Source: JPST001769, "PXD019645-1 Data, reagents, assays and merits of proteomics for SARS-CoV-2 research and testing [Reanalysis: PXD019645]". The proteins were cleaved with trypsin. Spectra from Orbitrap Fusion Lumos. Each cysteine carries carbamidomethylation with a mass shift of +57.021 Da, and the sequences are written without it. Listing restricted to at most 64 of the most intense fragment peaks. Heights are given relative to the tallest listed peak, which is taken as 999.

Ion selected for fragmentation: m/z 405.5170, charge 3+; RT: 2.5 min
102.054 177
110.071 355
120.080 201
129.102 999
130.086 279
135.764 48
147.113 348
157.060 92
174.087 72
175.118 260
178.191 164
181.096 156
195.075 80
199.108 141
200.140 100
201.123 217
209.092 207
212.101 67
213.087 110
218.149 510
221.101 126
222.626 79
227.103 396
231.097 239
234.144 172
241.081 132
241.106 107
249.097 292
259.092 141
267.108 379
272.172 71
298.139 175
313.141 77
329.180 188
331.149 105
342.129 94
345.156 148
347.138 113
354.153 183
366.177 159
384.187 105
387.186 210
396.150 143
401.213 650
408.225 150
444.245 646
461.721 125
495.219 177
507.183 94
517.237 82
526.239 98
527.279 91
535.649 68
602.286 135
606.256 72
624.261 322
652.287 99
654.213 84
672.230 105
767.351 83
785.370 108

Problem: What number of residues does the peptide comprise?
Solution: 10 residues long.

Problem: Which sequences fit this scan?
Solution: VEHEEM(ox)PEAK (confidence 0.99)

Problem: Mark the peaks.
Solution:
147.113 y_1
218.149 y_2
444.245 y_4
222.626 y_4 2+
366.177 b_3
495.219 b_4
624.261 b_5
129.102 y_1-H2O
130.086 y_1-NH3
200.140 y_2-H2O
329.180 y_3-H2O
527.279 y_5-CH4SO
785.370 y_7-CH4SO
606.256 b_5-H2O
201.123 a_2
298.139 PEA internal
396.150 EHE internal
102.054 imm E
110.071 imm H

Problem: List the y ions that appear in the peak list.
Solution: y1, y2 and y4.

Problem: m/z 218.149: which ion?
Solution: It is y_2 at m/z 218.149: the last 2 residues (AK), charge 1+.

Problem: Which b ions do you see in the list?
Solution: b3, b4 and b5.

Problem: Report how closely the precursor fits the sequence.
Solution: Referenced to the computed m/z of 405.5168, the error is +0.5 ppm.